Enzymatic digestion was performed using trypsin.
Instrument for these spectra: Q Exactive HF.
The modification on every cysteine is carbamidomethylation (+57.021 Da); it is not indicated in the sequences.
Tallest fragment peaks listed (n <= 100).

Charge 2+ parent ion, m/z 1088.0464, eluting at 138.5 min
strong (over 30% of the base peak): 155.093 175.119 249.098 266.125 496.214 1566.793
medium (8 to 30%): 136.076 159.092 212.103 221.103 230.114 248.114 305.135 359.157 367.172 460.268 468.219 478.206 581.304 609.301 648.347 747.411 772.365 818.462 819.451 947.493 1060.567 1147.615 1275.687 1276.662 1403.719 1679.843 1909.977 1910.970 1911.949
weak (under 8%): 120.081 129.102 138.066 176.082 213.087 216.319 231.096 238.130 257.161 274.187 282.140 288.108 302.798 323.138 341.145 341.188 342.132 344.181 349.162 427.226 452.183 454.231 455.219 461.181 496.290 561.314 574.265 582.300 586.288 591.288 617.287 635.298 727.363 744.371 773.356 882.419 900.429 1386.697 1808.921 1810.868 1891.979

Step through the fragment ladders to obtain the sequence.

The 2+ precursor ion, m/z 1088.0464, has neutral mass 2174.078 Da.

y ladder, read from the C-terminal end, beginning with water plus a proton (19.018):
y1 175.119: +156.101 = R
y2 274.187: +99.068 = V
y3 460.268: +186.081 = W
y4 561.314: +101.046 = T
y5 648.347: +87.033 = S
y6 747.411: +99.064 = V
y7 818.462: +71.051 = A
y8 947.493: +129.031 = E
y9 1060.567: +113.074 = L/I
y10 1147.615: +87.048 = S
y11 1275.687: +128.072 = Q
y13 1566.793: +291.106 = perhaps Q + Y (order unknown)
y15 1808.921: +242.128 = perhaps E + L/I, or K + N (order unknown)
y16 1909.977: +101.056 = T
What remains between the final y ion and the whole peptide (MH+)? 265.11 = perhaps H + Q (order unknown)

Stepping through the b ions from the N-terminus, beginning from a proton (1.007):
b2 266.125: +265.118 = perhaps H + Q (order unknown)
b3 367.172: +101.047 = T
b4 496.214: +129.042 = E
b5 609.301: +113.087 = L/I
b6 772.365: +163.064 = Y
b7 900.429: +128.064 = Q

Partial sequence: {265.118}TELYQQSLEAVSTWVR. L = Leu or Ile.

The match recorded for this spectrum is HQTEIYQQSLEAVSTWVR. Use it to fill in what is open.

265.118 Da is HQ, whose residues add up to 265.117.
Whole peptide: calculated 2174.076 Da, measured 2174.078.

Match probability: 99%
Fragment annotation: Y immonium (136.076); W immonium (159.092); y1 (175.119); internal QT-H2O (212.103); internal TE-H2O (213.087); internal QT (230.114); internal TE (231.096); a2 (238.130); b2-H2O (248.114); b2-NH3 (249.098); y2-NH3 (257.161); b2 (266.125); y2 (274.187); internal QTE-H2O (341.145); internal TEI (344.181); b3-H2O (349.162); internal QTE (359.157); b3 (367.172); y3 (460.268); a4 (468.219); b4-H2O (478.206); b4 (496.214); y4 (561.314); a5 (581.304); b5-H2O (591.288); b5 (609.301); y5 (648.347); a6 (744.371); y6 (747.411); b6 (772.365); y7 (818.462); b7-H2O (882.419); b7 (900.429); y8 (947.493); y9 (1060.567); y10 (1147.615); y11 (1275.687); y12-NH3 (1386.697); y12 (1403.719); y13 (1566.793); y15 (1808.921); y16-H2O (1891.979); y16 (1909.977); y16 isotope (1910.970)